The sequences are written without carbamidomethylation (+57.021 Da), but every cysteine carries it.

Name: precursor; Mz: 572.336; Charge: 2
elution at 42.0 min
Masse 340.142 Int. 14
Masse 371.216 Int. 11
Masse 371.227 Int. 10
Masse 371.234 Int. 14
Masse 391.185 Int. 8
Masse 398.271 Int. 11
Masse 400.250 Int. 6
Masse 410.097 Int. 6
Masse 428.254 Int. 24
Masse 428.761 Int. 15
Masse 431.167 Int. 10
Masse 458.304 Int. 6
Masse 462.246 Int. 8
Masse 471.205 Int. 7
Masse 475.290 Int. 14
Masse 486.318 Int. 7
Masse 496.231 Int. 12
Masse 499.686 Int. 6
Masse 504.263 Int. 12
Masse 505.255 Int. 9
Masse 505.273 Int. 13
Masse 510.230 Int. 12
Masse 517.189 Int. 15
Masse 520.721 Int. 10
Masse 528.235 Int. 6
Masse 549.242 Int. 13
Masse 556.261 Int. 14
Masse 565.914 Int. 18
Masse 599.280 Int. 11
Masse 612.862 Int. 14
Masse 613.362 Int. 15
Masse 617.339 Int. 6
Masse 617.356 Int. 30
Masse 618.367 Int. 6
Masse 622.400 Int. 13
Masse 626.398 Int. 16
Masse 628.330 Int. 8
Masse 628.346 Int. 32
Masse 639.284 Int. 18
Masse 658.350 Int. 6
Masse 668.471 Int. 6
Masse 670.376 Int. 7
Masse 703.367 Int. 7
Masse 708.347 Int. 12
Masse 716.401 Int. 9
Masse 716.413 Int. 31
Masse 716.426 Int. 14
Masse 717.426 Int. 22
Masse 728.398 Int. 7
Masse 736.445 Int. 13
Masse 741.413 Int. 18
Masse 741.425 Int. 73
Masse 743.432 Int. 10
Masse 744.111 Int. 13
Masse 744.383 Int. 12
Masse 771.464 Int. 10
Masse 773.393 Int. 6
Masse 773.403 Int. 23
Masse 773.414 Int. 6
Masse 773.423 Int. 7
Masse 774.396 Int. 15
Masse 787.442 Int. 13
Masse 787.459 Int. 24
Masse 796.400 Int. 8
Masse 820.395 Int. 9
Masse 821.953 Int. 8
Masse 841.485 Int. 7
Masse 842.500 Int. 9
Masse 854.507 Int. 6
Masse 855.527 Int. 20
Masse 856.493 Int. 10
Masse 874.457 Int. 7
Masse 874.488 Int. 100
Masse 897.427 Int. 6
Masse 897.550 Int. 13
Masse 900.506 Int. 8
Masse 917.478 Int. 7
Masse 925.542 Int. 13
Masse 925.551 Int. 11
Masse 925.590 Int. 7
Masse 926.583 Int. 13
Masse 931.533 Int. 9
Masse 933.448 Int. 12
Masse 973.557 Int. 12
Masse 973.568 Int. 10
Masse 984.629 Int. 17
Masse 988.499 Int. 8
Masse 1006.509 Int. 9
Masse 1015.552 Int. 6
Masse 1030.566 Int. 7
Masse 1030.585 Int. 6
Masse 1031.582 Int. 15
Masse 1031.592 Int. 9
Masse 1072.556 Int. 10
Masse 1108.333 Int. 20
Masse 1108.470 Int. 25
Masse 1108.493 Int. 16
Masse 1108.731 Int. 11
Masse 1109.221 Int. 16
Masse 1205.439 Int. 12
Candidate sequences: {"LGVSAVIIEDK": "very strong"}
PTMs: none
Theoretical neutral mass: 1142.6547 Da
Share of listed intensity explained: 20%
Backbone bonds with an ion: 8 of 10
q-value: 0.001
Species: Candidatus Lokiarchaeum
Stretches of unproven order: E9-K11
What each peak is: 391.185 [y3], 428.254 [b5], 504.263 [y4], 617.356 [y5], 622.400 [b7-H2O], 716.413 [y6], 787.459 [y7], 856.493 [y8-H2O], 874.488 [y8], 973.557 [y9], 1030.585 [y10]
Probably co-isolated: RLTAADIIAAE/2 at m/z 572.32, with 628.346 [b6], 741.425 [b7], 773.403 [y8], 854.507 [b8], 874.457 [y9], 925.551 [b9]

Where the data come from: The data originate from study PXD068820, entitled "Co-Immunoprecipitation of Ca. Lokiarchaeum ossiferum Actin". Sample organism: Candidatus Lokiarchaeum ossiferum. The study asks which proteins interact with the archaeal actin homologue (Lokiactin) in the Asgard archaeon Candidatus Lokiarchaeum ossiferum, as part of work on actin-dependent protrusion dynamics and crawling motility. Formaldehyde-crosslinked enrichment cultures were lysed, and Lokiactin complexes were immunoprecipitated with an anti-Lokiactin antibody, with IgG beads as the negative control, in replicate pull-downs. Experimental condition: material: formaldehyde-crosslinked cell lysate; treatment: anti-Lokiactin antibody pull-down; extract: immunoprecipitation, on-bead digest. The enzyme used for digestion was trypsin. Spectrometer: timsTOF HT.